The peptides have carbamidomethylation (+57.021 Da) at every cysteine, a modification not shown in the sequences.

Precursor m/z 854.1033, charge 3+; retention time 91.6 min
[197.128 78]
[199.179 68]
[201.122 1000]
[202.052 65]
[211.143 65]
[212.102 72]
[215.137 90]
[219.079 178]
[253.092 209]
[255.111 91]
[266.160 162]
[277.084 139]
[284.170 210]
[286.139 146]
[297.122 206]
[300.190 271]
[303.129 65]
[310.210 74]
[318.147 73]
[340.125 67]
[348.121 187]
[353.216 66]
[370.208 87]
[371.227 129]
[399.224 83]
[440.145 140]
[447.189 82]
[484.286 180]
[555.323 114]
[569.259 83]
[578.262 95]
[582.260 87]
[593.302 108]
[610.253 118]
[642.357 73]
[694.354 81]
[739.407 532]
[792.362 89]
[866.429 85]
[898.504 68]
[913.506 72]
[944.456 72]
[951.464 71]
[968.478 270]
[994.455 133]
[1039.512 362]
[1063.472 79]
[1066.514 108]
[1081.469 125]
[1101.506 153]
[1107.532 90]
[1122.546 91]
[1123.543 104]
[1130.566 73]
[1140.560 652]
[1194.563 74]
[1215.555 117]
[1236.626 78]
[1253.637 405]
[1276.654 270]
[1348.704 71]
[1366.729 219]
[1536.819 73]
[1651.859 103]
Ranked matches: {"SIVAM[+15.9949]EYVDGLLLTADNPSASLHK": "very strong"}
Modified residues: oxidation on M5 | Elemental formula: C112H182N28O38S | Precursor error: -0.4 ppm | Intensity explained: 73% | Backbone bonds with an ion: 16 of 23 | Protein: Proteasome subunit alpha (prcA, A0A0K2GH61) | Protein positions: 31-54
Assignments: 201.122 = b2, 1140.560 = y11, 739.407 = y7, 1253.637 = y12, 1039.512 = y10, 300.190 = b3, 968.478 = y9, 1366.729 = y13, 284.170 = y2, 348.121 = int. AM[+15.9949]E, 484.286 = y4, 219.079 = int. AM[+15.9949], 266.160 = y2-H2O, 286.139 = int. DGL, 440.145 = int. M[+15.9949]EY, 277.084 = int. M[+15.9949]E, 371.227 = b4, 1081.469 = b10, 555.323 = y5, 593.302 = int. PSASLH, 1123.543 = y11-NH3, 1651.859 = y16, 1122.546 = y11-H2O, 215.137 = int. LT, 792.362 = b7-H2O, 370.208 = y7++, 399.224 = int. DGLL, 447.189 = int. VAM[+15.9949]E, 1063.472 = b10-H2O, 197.128 = int. LT-H2O, 1236.626 = y12-NH3, 1194.563 = b11, 1536.819 = y15, 318.147 = int. VAM[+15.9949], 1130.566 = b11-CH4SO, 642.357 = y6, 212.102 = int. NP, 1348.704 = y13-H2O, 353.216 = b4-H2O
Probable co-eluting peptide: DHSIFTFHSTLPLAETASVFGER (3+), giving 253.092 = b2, 340.125 = b3, 694.354 = y6, 866.429 = y8, 1066.514 = y10, 1276.654 = y12

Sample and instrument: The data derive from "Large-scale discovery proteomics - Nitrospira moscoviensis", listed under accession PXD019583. Material from Nitrospira moscoviensis was analysed. Experimental condition: run type: fraction series; strain: M-1; genome: NZ_CP011801.1; material: cells; medium: NOB mineral salts medium with nitrite; setting: membrane bioreactor, steady state; extract: soluble protein fraction, high pH reversed-phase fractionated; fraction: high pH fraction 6. Protein digestion was performed with trypsin. Spectrometer: Q Exactive.